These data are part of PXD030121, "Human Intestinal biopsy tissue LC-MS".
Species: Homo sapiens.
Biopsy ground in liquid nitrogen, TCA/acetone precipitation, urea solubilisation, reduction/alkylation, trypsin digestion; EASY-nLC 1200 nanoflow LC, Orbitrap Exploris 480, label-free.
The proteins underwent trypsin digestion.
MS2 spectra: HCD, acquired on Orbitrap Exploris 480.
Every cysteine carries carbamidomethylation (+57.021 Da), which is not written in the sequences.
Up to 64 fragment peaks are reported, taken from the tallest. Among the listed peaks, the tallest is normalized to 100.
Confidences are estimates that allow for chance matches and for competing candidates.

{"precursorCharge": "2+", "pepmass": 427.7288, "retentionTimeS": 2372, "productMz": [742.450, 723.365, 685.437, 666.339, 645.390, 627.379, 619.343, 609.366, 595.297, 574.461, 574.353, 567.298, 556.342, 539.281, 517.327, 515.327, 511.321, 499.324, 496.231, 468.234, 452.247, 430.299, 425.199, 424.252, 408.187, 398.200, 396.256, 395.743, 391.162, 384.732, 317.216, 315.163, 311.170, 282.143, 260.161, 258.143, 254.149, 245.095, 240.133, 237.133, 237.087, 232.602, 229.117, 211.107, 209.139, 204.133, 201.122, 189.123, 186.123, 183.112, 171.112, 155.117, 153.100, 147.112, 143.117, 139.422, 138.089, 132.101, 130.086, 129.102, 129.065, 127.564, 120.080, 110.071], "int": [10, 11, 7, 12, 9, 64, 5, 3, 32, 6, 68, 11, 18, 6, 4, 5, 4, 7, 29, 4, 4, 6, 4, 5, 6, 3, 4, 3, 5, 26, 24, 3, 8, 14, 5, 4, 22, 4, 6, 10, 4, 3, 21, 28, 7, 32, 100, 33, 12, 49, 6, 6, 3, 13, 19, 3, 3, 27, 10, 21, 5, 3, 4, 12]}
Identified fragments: 132.101 y1, 189.123 y2, 260.161 y3, 237.133 b2, 425.199 b4, 496.231 b5, 595.297 b6, 666.339 b7, 723.365 b8, 171.112 y2-H2O, 209.139 a2, 468.234 a5, 110.071 immonium H
Candidate: HVGMAVAGL
Match probability: 0.99
Elemental formula: C37H63N11O10S
Bond coverage: 6 of 8
Protein: Proteasome subunit alpha type-3 (PSMA3, P25788)
Protein's organism: Homo sapiens
Neutral mass: 853.443 Da
Order not shown by the fragments: H1-V2, G3-M4